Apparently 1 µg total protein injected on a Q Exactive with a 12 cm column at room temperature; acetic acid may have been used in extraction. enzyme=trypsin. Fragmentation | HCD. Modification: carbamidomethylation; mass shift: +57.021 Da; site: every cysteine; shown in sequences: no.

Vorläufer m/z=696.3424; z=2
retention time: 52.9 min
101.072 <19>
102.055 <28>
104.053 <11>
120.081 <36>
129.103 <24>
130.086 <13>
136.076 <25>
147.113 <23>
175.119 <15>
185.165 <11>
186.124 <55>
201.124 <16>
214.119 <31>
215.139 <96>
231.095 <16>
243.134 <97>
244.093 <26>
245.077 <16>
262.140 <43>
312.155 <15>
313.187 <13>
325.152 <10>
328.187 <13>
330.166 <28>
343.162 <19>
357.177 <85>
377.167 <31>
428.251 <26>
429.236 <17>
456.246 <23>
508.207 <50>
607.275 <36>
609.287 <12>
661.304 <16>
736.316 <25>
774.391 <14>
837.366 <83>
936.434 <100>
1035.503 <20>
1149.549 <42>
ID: IENVVTEVMDDK
Probability: 99%
PTMs: none; Monoisotopic mass: 1390.6650 Da; Error: +3.8 ppm; Share of listed intensity explained: 86%; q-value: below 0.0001; Stretches of unproven order: I1-E2
Annotated peaks:
102.055 imm. E
104.053 imm. M
129.103 y1-H2O
130.086 y1-NH3
147.113 y1
186.124 NV-CO internal
201.124 VT internal
214.119 NV internal
215.139 a2
231.095 TE internal
243.134 b2
244.093 EN internal
262.140 y2
312.155 VTE-H2O internal
313.187 NVV internal
325.152 ENV-H2O internal
330.166 VTE internal
343.162 ENV internal
357.177 b3
377.167 y3
428.251 a4
429.236 VVTE internal
456.246 b4
508.207 y4
607.275 y5
736.316 y6
837.366 y7
936.434 y8
1035.503 y9
1149.549 y10